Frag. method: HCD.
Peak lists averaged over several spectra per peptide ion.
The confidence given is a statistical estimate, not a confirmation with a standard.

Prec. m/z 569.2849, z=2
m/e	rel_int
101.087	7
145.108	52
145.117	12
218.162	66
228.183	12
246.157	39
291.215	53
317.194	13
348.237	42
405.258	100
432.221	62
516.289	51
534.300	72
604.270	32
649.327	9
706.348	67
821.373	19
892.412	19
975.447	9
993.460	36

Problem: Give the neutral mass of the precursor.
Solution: First m/z − 1.00728, then × 2: 1136.555 Da.

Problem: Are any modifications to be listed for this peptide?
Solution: Yes, it is modified: an iTRAQ 4-plex tag on the N-terminus and an iTRAQ 4-plex tag on K9.

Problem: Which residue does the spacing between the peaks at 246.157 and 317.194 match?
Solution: The difference is 71.037, which corresponds to alanine (A), residue mass 71.037.

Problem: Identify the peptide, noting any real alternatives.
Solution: [+144.1021]-TADGDEGGK[+144.1021] 0.99

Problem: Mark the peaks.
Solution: 145.108 is tag ion, 218.162 is a1, 246.157 is b1, 291.215 is y1, 317.194 is b2, 348.237 is y2, 405.258 is y3, 432.221 is b3, 516.289 is y4-H2O, 534.300 is y4, 604.270 is b5, 649.327 is y5, 706.348 is y6, 821.373 is y7, 892.412 is y8

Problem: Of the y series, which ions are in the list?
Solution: y1, y2, y3, y4, y5, y6, y7 and y8.

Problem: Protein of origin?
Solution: Oxygen-evolving enhancer protein 2-1, chloroplastic (PSBP1, Q42029), residues 212 to 220 (not unique: other genes encoding it, 1).